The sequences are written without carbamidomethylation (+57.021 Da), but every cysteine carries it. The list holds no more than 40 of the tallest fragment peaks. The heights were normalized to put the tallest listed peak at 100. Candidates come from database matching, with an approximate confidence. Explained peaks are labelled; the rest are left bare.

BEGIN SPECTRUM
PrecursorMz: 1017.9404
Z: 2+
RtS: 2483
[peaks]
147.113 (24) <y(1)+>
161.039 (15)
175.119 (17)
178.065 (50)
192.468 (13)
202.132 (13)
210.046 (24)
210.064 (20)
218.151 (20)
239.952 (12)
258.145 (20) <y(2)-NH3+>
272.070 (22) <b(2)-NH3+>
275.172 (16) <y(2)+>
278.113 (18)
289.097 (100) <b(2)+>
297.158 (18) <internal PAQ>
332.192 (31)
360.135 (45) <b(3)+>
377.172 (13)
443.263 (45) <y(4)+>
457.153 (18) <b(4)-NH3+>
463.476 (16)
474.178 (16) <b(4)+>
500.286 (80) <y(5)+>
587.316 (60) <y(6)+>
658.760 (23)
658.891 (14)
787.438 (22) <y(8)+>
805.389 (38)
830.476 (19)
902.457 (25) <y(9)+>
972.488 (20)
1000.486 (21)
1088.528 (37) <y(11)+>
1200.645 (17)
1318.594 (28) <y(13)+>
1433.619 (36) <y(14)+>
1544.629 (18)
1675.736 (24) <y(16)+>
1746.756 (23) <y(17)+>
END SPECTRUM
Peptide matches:
  CQANQDTEGEDSLSGPAQK (99%)
Modifications: only the fixed ones
Molecular formula: C79H127N25O36S
Calculated mass: 2033.8596 Da
Precursor mass error: +3.3 ppm
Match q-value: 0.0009
Residues the ladder does not order: C1-Q2, T7-E8, G9-E10, S12-L13, P16-A17

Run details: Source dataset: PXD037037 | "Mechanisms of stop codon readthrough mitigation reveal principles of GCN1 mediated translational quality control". The study's record names Caenorhabditis elegans and Homo sapiens. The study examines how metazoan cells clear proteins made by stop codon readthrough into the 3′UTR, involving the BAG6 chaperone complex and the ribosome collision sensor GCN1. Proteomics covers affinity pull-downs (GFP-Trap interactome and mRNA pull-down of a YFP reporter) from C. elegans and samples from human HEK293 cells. Protease for the digest: trypsin. Recorded with HCD fragmentation (instrument: Q Exactive HF).